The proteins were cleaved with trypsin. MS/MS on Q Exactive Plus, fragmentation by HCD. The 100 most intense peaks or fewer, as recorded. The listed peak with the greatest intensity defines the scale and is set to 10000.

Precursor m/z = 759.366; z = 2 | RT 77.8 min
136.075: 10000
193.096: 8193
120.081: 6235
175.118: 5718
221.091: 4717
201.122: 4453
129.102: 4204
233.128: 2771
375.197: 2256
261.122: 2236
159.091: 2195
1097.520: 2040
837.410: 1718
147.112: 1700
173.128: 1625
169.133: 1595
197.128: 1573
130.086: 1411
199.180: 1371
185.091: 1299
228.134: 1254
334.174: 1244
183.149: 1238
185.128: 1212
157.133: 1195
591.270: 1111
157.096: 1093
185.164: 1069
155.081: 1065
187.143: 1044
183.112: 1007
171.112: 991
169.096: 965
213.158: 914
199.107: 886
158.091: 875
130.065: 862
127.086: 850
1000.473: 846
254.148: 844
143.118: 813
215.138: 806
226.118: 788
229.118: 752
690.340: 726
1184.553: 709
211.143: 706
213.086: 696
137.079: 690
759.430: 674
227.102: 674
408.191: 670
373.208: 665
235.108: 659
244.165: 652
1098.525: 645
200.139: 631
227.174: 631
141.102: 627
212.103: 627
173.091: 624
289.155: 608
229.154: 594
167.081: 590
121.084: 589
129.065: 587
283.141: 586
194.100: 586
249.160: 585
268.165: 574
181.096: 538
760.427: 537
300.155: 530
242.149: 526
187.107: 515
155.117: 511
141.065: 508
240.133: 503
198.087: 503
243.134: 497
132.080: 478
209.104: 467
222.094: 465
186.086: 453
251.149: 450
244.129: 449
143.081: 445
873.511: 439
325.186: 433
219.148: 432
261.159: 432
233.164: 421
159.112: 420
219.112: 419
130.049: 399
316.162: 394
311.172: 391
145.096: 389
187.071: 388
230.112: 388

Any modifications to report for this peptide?
The answer is yes: deamidation on N10.

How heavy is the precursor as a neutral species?
A neutral mass of 1516.717 Da follows from (m/z − 1.00728) × 2.

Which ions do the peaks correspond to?
F immonium at 120.081; F immonium isotope at 121.084; Y immonium at 136.075; Y immonium isotope at 137.079; y1-NH3 at 158.091; y1 at 175.118; a2 at 193.096; a2 isotope at 194.100; b2 at 221.091; b2 isotope at 222.094; b3-H2O at 316.162; b3 at 334.174; y3 at 375.197; internal PYF at 408.191; y5 at 591.270; y6 at 690.340; y7 at 837.410; y8 at 1000.473; y9 at 1097.520; y9 isotope at 1098.525; y10 at 1184.553

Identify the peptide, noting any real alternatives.
GYISPYFVTN[Deamidated]AER - firm

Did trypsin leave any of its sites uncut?
Count: 0.

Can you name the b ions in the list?
b2 and b3.